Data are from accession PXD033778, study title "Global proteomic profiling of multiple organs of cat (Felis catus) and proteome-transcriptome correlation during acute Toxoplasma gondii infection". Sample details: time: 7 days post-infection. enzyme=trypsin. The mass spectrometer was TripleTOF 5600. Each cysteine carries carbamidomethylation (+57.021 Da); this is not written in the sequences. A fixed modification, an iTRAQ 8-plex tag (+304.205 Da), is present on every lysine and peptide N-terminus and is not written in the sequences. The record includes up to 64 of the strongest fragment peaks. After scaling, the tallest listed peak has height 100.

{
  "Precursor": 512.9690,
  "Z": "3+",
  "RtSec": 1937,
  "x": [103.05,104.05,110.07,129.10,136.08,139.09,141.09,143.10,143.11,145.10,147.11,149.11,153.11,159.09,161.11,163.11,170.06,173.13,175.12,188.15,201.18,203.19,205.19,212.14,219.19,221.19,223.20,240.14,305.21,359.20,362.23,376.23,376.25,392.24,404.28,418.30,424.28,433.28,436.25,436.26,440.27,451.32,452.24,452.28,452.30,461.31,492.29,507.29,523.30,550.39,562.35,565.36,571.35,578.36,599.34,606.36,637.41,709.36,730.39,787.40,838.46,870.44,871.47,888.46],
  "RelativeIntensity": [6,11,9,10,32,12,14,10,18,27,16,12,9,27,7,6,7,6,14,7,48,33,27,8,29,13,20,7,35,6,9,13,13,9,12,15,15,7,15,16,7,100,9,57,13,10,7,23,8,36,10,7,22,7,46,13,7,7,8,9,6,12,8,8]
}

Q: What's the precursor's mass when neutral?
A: The calculation (m/z − 1.00728) × 3 returns 1535.885 Da.

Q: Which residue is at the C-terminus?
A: K (lysine).

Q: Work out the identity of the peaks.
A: 451.32: y(1), 550.39: y(2), 452.28: b(1), 599.34: b(2), 730.39: b(3), 787.40: b(4), 888.46: b(5), 870.44: b(5)-H2O, 424.28: a(1), 571.35: a(2), 104.05: M immonium

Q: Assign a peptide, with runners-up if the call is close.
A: FFMGTVVK
Confidence: 99%